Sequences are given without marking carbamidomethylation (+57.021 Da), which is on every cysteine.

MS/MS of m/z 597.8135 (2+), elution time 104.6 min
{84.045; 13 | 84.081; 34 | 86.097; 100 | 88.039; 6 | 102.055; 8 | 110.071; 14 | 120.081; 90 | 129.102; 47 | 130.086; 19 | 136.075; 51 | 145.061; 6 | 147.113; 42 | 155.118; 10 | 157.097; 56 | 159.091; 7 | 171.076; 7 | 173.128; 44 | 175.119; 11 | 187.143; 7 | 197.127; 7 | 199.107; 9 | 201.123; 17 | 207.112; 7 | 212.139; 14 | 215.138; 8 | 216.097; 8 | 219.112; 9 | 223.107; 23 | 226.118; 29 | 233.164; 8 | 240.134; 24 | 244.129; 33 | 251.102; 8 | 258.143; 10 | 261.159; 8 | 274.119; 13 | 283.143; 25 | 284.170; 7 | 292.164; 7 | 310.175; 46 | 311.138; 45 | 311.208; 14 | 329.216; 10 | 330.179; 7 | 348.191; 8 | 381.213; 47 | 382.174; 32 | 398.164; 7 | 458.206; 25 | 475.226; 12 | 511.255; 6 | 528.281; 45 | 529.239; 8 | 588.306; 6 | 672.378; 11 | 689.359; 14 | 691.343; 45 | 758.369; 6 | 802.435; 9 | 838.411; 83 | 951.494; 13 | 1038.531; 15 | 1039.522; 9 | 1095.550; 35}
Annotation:
y1 +K	147.113
y2 +Y	310.175
y3 +A	381.213
y4 +F	528.281
y5 +Y	691.343
y6 +F	838.411
y7 +L	951.494
y8 +S	1038.531
y9 +G	1095.550
b2 +VG	157.097
b3 +S	244.129
y1-NH3	130.086
y2-H2O	292.164
y4-NH3	511.255
b3-H2O	226.118
a2	129.102
int(GS)	145.061
int(SL-CO)	173.128
int(SL)	201.123
int(FA)	219.112
int(LF-CO)	233.164
int(GSL-H2O)	240.134
int(GSL)	258.143
int(LF)	261.159
int(FY-CO)	283.143
int(FY)	311.138
int(SLF-H2O)	330.179
int(SLF)	348.191
int(YFA)	382.174
int(FYF)	458.206
Imm-K-NH3	84.081
Imm-L/I	86.097
Imm-F	120.081
Imm-Y	136.075
Best candidate: VGSLFYFAYK - 99%
Modifications: none
Calculated mass: 1193.6121 Da
Precursor error: +0.3 ppm
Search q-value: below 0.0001
Precursor neutral mass: 1193.612 Da
Stretches of unproven order: none

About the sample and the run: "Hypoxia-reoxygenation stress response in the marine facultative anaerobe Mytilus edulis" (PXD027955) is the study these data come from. Organism of origin: Mytilus edulis. Enzyme: trypsin. Spectra were acquired on Q Exactive.